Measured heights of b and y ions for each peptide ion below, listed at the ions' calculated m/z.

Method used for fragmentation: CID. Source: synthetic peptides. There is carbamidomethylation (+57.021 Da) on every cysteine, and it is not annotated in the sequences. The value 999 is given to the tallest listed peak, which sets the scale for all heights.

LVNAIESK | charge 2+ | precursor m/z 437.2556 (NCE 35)
(147.113,17) y(1)+
(213.160,224) b(2)+
(234.145,46) y(2)+
(327.203,55) b(3)+
(331.179,14) y(6)++
(363.187,43) y(3)+
(380.714,12) y(7)++
(398.240,55) b(4)+
(476.271,74) y(4)+
(511.324,29) b(5)+
(547.309,69) y(5)+
(640.366,42) b(6)+
(661.352,999) y(6)+
(727.398,29) b(7)+
(760.420,23) y(7)+

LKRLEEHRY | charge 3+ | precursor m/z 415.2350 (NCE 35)
(182.081,20) y(1)+
(199.647,6) b(3)++
(238.124,96) y(3)++
(242.186,46) b(2)+
(256.189,10) b(4)++
(302.646,71) y(4)++
(320.711,54) b(5)++
(338.182,98) y(2)+
(367.167,13) y(5)++
(385.232,71) b(6)++
(398.287,48) b(3)+
(423.709,30) y(6)++
(453.761,97) b(7)++
(475.241,286) y(3)+
(501.759,613) y(7)++
(511.371,23) b(4)+
(531.812,87) b(8)++
(565.807,999) y(8)++
(604.284,122) y(4)+
(640.414,171) b(5)+
(733.326,12) y(5)+
(769.457,50) b(6)+
(846.410,13) y(6)+
(906.516,6) b(7)+

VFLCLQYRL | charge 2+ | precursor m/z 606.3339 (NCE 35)
(247.144,268) b(2)+
(288.203,92) y(2)+
(290.166,1) y(4)++
(346.708,4) y(5)++
(360.228,99) b(3)+
(426.723,36) y(6)++
(451.266,280) y(3)+
(483.266,673) y(7)++
(520.259,82) b(4)+
(540.787,999) b(8)++
(556.800,155) y(8)++
(579.325,301) y(4)+
(633.343,102) b(5)+
(692.409,291) y(5)+
(761.401,128) b(6)+
(852.440,491) y(6)+
(924.465,57) b(7)+
(965.524,555) y(7)+
(1080.566,13) b(8)+
(1112.592,16) y(8)+

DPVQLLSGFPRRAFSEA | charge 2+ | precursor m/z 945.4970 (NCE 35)
(306.130,1) y(3)+
(312.155,1) b(3)+
(440.214,2) b(4)+
(453.198,1) y(4)+
(467.249,1) y(8)++
(524.235,1) y(5)+
(540.783,1) y(9)++
(553.298,7) b(5)+
(569.294,1) y(10)++
(666.382,4) b(6)+
(669.352,3) y(12)++
(680.336,7) y(6)+
(683.883,2) b(12)++
(719.402,1) b(13)++
(725.894,3) y(13)++
(753.414,1) b(7)+
(789.923,6) y(14)++
(792.936,2) b(14)++
(810.436,2) b(8)+
(836.437,3) y(7)+
(836.452,3) b(15)++
(839.457,12) y(15)++
(887.984,999) y(16)++
(900.973,22) b(16)++
(933.490,3) y(8)+
(957.504,2) b(9)+
(1054.557,1) b(10)+
(1080.558,1) y(9)+
(1137.580,2) y(10)+
(1210.658,3) b(11)+
(1224.612,2) y(11)+
(1337.696,1) y(12)+
(1366.759,1) b(12)+
(1437.796,1) b(13)+
(1450.780,1) y(13)+
(1578.839,1) y(14)+

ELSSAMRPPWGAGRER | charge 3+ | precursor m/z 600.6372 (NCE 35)
(175.119,50) y(1)+
(243.134,58) b(2)+
(259.146,14) y(4)++
(304.162,9) y(2)+
(323.175,8) y(6)++
(330.166,19) b(3)+
(388.192,24) b(7)++
(416.215,34) y(7)++
(417.198,16) b(4)+
(436.718,57) b(8)++
(460.263,38) y(3)+
(464.741,21) y(8)++
(485.245,82) b(9)++
(488.235,41) b(5)+
(517.284,60) y(4)+
(591.318,999) y(10)++
(606.795,12) b(11)++
(619.276,9) b(6)+
(642.314,41) b(12)++
(645.343,72) y(6)+
(656.838,189) y(11)++
(670.824,52) b(13)++
(692.357,135) y(12)++
(735.873,145) y(13)++
(748.875,43) b(14)++
(775.377,56) b(7)+
(779.389,658) y(14)++
(813.396,145) b(15)++
(831.422,19) y(7)+
(835.931,108) y(15)++
(872.429,24) b(8)+
(928.475,68) y(8)+
(969.482,8) b(9)+
(1025.528,41) y(9)+
(1212.583,2) b(11)+
(1383.706,3) y(12)+

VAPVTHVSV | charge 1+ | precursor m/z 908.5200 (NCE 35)
(268.166,1) b(3)+
(304.187,1) y(3)+
(367.234,1) b(4)+
(441.246,53) y(4)+
(468.282,8) b(5)+
(542.293,95) y(5)+
(605.341,154) b(6)+
(641.362,6) y(6)+
(704.409,999) b(7)+
(738.414,425) y(7)+
(791.441,185) b(8)+
(809.452,21) y(8)+

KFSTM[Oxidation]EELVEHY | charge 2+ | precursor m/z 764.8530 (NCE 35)
(276.171,49) b(2)+
(319.140,302) y(2)+
(363.203,25) b(3)+
(395.193,9) y(6)++
(435.189,9) b(7)++
(448.183,161) y(3)+
(459.714,9) y(7)++
(464.250,49) b(4)+
(491.731,9) b(8)++
(533.232,8) y(8)++
(541.265,19) b(9)++
(547.251,170) y(4)+
(605.787,17) b(10)++
(611.286,23) b(5)+
(627.271,8) y(10)++
(660.335,381) y(5)+
(674.316,999) b(11)++
(700.806,232) y(11)++
(740.328,87) b(6)+
(789.378,81) y(6)+
(869.371,97) b(7)+
(918.420,123) y(7)+
(982.455,166) b(8)+
(1065.456,78) y(8)+
(1081.523,453) b(9)+
(1166.503,56) y(9)+
(1210.566,719) b(10)+
(1253.535,271) y(10)+
(1400.604,251) y(11)+

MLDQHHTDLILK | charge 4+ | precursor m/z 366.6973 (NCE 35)
(147.113,48) y(1)+
(187.144,34) y(3)++
(245.132,31) b(2)+
(254.783,5) b(6)+++
(260.197,176) y(2)+
(280.504,8) y(7)+++
(288.466,17) b(7)+++
(301.200,25) y(5)++
(313.142,9) b(5)++
(326.191,10) y(8)+++
(326.808,102) b(8)+++
(351.723,63) y(6)++
(360.159,71) b(3)+
(373.281,67) y(3)+
(381.671,20) b(6)++
(402.197,11) b(10)+++
(407.219,130) y(10)+++
(420.253,13) y(7)++
(432.195,19) b(7)++
(444.914,999) y(11)+++
(486.365,53) y(4)+
(488.217,29) b(4)+
(488.782,29) y(8)++
(489.709,140) b(8)++
(546.251,313) b(9)++
(552.812,10) y(9)++
(601.392,16) y(5)+
(602.793,43) b(10)++
(610.325,22) y(10)++
(625.276,1) b(5)+
(702.440,3) y(6)+
(762.335,1) b(6)+
(839.499,1) y(7)+
(976.557,1) y(8)+

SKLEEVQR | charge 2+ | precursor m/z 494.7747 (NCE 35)
(175.119,43) y(1)+
(216.134,215) b(2)+
(266.148,7) y(4)++
(294.155,31) b(5)++
(303.178,43) y(2)+
(329.218,133) b(3)+
(330.669,22) y(5)++
(387.211,9) y(6)++
(402.246,133) y(3)+
(451.259,132) y(7)++
(458.261,74) b(4)+
(531.289,220) y(4)+
(587.304,35) b(5)+
(660.331,556) y(5)+
(686.372,29) b(6)+
(773.415,999) y(6)+
(814.430,30) b(7)+
(901.510,1) y(7)+

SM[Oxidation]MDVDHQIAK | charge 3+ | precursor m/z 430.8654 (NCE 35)
(147.113,34) y(1)+
(166.121,1) y(3)++
(218.150,54) y(2)+
(230.150,3) y(4)++
(235.075,100) b(2)+
(298.679,117) y(5)++
(331.234,31) y(3)+
(356.193,39) y(6)++
(366.115,27) b(3)+
(405.727,228) y(7)++
(416.652,27) b(7)++
(459.293,53) y(4)+
(463.241,230) y(8)++
(481.142,62) b(4)+
(528.761,999) y(9)++
(537.223,218) b(9)++
(572.742,49) b(10)++
(580.211,10) b(5)+
(596.352,32) y(5)+
(602.278,170) y(10)++
(695.237,15) b(6)+
(711.378,27) y(6)+
(810.447,14) y(7)+
(832.296,3) b(7)+
(925.474,10) y(8)+
(960.355,2) b(8)+

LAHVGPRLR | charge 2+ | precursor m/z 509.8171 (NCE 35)
(175.119,273) y(1)+
(185.128,33) b(2)+
(211.132,10) b(4)++
(239.642,5) b(5)++
(271.182,10) y(4)++
(288.169,149) b(6)++
(288.203,149) y(2)+
(299.693,10) y(5)++
(322.187,877) b(3)+
(349.227,73) y(6)++
(366.219,34) b(7)++
(417.756,999) y(7)++
(421.256,304) b(4)+
(444.304,96) y(3)+
(453.275,343) y(8)++
(478.277,345) b(5)+
(541.357,232) y(4)+
(575.330,56) b(6)+
(598.378,723) y(5)+
(697.447,285) y(6)+
(731.431,125) b(7)+
(834.506,44) y(7)+
(844.515,312) b(8)+
(905.543,27) y(8)+

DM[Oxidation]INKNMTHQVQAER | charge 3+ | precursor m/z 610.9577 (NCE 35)
(175.119,30) y(1)+
(188.103,1) y(3)++
(252.132,9) y(4)++
(263.070,121) b(2)+
(304.162,28) y(2)+
(365.696,18) y(6)++
(366.671,15) b(6)++
(375.199,92) y(3)+
(376.154,48) b(3)+
(434.225,233) y(7)++
(482.715,19) b(8)++
(484.749,99) y(8)++
(490.197,22) b(4)+
(503.257,247) y(4)+
(550.269,88) y(9)++
(551.244,379) b(9)++
(602.326,999) y(5)+
(607.291,2) y(10)++
(615.274,45) b(10)++
(618.292,23) b(5)+
(664.808,60) b(11)++
(671.338,160) y(11)++
(728.360,481) y(12)++
(728.837,481) b(12)++
(730.384,486) y(6)+
(732.334,56) b(6)+
(764.356,35) b(13)++
(784.902,463) y(13)++
(828.877,185) b(14)++
(858.419,20) y(14)++
(863.375,50) b(7)+
(867.443,161) y(7)+
(964.423,91) b(8)+
(968.491,109) y(8)+
(1099.531,13) y(9)+
(1101.482,25) b(9)+
(1213.574,9) y(10)+
(1229.540,1) b(10)+
(1328.609,1) b(11)+
(1341.669,3) y(11)+
(1455.712,3) y(12)+

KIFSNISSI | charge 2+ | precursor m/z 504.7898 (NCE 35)
(219.134,377) y(2)+
(242.186,84) b(2)+
(295.668,1) b(5)++
(306.166,357) y(3)+
(352.211,41) b(6)++
(389.255,272) b(3)+
(395.727,50) b(7)++
(419.250,115) y(4)+
(439.243,51) b(8)++
(476.287,78) b(4)+
(533.293,55) y(5)+
(590.330,132) b(5)+
(620.325,277) y(6)+
(703.414,999) b(6)+
(767.393,158) y(7)+
(790.446,717) b(7)+
(877.478,655) b(8)+
(880.477,8) y(8)+

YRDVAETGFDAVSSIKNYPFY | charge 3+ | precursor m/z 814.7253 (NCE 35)
(303.156,2) b(5)++
(320.172,4) b(2)+
(329.150,18) y(2)+
(416.205,2) y(6)++
(418.201,1) b(7)++
(426.202,158) y(3)+
(435.199,3) b(3)+
(516.263,7) y(8)++
(520.246,9) b(9)++
(534.267,16) b(4)+
(559.779,8) y(9)++
(589.266,37) y(4)+
(605.304,8) b(5)+
(609.314,41) y(10)++
(613.278,20) b(11)++
(644.832,24) y(11)++
(662.812,39) b(12)++
(702.346,57) y(12)++
(703.309,27) y(5)+
(706.328,77) b(13)++
(734.347,29) b(6)+
(749.844,45) b(14)++
(775.880,22) y(13)++
(804.391,15) y(14)++
(806.386,21) b(15)++
(831.404,98) y(6)+
(835.394,10) b(7)+
(870.434,42) b(16)++
(892.416,37) b(8)+
(919.436,12) y(16)++
(927.455,181) b(17)++
(944.488,56) y(7)+
(954.954,7) y(17)++
(1004.489,13) y(18)++
(1008.987,999) b(18)++
(1031.520,40) y(8)+
(1039.484,8) b(9)+
(1057.513,16) b(19)++
(1118.552,81) y(9)+
(1131.047,122) b(20)++
(1154.511,4) b(10)+
(1217.620,15) y(10)+
(1225.548,13) b(11)+
(1288.657,5) y(11)+
(1324.617,12) b(12)+
(1403.684,1) y(12)+
(1411.649,3) b(13)+
(1498.681,1) b(14)+
(1607.774,1) y(14)+
(1611.765,5) b(15)+
(1708.822,1) y(15)+
(1837.864,1) y(16)+